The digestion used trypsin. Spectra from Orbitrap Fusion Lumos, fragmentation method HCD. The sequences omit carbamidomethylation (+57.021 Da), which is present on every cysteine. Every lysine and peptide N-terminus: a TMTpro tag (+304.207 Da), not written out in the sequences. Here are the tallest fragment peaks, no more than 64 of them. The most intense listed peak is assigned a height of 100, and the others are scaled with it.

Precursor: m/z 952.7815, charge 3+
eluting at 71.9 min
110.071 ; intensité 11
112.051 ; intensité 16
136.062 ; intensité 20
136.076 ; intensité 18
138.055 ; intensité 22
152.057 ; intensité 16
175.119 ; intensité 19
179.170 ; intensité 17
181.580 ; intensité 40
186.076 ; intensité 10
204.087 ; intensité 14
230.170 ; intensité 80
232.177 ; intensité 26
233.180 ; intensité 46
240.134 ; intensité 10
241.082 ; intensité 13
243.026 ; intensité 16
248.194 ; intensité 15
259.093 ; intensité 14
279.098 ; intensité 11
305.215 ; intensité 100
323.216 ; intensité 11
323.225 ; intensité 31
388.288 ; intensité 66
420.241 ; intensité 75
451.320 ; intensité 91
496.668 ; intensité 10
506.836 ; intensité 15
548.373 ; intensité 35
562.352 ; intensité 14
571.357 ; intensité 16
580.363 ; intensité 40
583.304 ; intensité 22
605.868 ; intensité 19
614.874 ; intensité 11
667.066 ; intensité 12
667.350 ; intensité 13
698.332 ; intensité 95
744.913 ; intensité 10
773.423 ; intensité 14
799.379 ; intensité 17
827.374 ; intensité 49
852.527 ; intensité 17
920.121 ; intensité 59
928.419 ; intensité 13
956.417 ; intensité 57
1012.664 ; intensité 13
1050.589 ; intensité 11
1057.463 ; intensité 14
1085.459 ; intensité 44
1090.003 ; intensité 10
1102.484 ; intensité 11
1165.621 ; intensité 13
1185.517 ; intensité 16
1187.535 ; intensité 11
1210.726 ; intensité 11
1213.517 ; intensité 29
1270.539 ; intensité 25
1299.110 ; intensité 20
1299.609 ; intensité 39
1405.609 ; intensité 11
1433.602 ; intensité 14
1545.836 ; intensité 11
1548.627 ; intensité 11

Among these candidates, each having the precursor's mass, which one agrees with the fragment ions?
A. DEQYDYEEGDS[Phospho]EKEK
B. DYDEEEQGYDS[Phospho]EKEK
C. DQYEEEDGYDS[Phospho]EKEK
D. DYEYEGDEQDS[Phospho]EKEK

The answer is B.

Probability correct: 0.99
Annotated peaks: 136.08 = immonium Y | 241.08 = int EE-H2O | 259.09 = int EE | 279.10 = int YD | 305.22 = tag ion | 420.24 = b1 | 451.32 = y1 | 506.84 = y3 2+ | 562.35 = y2-H2O | 571.36 = y4 2+ | 580.36 = y2 | 583.30 = b2 | 605.87 = y5-H3PO4 2+ | 698.33 = b3 | 744.91 = y7-H3PO4 2+ | 773.42 = y8-H3PO4 2+ | 799.38 = a4 | 827.37 = b4 | 920.12 = p-H3PO4 3+ | 928.42 = a5 | 956.42 = b5 | 1012.66 = y3 | 1057.46 = a6 | 1085.46 = b6 | 1090.00 = b13-H3PO4 2+ | 1185.52 = a7 | 1210.73 = y5-H3PO4 | 1213.52 = b7 | 1270.54 = b8 | 1405.61 = a9 | 1433.60 = b9 | 1545.84 = y8-H3PO4 | 1548.63 = b10